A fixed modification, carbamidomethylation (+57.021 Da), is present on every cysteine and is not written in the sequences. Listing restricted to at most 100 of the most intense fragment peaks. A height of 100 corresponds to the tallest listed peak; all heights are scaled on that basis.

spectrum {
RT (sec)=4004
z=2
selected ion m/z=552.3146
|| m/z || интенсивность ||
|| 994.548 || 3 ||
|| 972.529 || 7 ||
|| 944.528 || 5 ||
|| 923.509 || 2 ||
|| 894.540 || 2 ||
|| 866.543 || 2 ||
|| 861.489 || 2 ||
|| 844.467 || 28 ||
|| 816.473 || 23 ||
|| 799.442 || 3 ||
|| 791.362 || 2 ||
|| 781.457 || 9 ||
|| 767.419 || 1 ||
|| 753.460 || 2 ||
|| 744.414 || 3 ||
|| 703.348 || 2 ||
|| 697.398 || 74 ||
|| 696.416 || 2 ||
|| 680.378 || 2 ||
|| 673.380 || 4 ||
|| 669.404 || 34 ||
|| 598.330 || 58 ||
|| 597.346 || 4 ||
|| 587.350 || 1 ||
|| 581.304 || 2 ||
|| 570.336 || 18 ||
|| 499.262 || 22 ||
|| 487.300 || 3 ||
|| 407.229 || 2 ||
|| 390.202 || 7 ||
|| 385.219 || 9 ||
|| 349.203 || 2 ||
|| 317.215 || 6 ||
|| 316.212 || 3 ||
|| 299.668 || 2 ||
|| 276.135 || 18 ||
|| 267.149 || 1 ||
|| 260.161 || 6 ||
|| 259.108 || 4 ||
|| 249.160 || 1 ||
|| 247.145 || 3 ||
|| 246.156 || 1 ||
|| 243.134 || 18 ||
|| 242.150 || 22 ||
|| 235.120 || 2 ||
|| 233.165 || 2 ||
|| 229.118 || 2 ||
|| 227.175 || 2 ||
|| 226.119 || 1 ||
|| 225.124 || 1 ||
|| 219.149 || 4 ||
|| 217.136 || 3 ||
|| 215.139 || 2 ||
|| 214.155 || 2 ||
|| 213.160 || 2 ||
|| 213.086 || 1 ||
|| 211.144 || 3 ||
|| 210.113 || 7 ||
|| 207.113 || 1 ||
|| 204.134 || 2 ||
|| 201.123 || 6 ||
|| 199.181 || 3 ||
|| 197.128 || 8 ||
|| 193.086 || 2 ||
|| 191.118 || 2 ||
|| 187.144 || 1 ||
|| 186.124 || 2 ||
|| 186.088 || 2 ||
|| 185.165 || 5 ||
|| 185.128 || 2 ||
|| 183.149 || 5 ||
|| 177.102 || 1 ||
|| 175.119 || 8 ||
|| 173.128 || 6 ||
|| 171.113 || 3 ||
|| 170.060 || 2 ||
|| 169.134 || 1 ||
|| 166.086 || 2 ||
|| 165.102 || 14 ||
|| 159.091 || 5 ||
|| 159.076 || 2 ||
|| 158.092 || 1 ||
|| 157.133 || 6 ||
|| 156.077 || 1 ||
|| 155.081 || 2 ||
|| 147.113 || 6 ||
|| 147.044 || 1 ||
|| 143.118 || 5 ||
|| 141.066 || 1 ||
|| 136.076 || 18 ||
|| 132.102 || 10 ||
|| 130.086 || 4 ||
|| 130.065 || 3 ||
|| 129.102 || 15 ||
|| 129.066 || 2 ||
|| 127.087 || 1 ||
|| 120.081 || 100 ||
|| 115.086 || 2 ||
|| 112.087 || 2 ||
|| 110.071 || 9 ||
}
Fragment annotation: y1 at 132.102, y2 at 260.161, y3 at 407.229, b3 at 385.219, b4 at 499.262, b5 at 598.330, b5^2 at 299.668, b6 at 697.398, b6^2 at 349.203, b7 at 844.467, b8 at 972.529, y2-H2O at 242.150, y2-NH3 at 243.134, y3-NH3 at 390.202, b5-NH3 at 581.304, b6-NH3 at 680.378, a5 at 570.336, a6 at 669.404, a7 at 816.473, a8 at 944.528, int. LD-CO at 201.123, int. VF-CO at 219.149, int. LD at 229.118, int. VF at 247.145, int. FQ at 276.135, imm R-NH3 at 112.087, imm F at 120.081
Assignment: RLDNVVFQL 99%
PTMs: none; Calculated monoisotopic mass: 1102.6135 Da; Share of listed intensity explained: 66%; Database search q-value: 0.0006; Observed mass: 1102.615 Da; Residues whose order the peaks leave open: R1-D3

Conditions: The proteins had been digested by trypsin. Fragmentation by HCD; spectra measured on Orbitrap Exploris 480.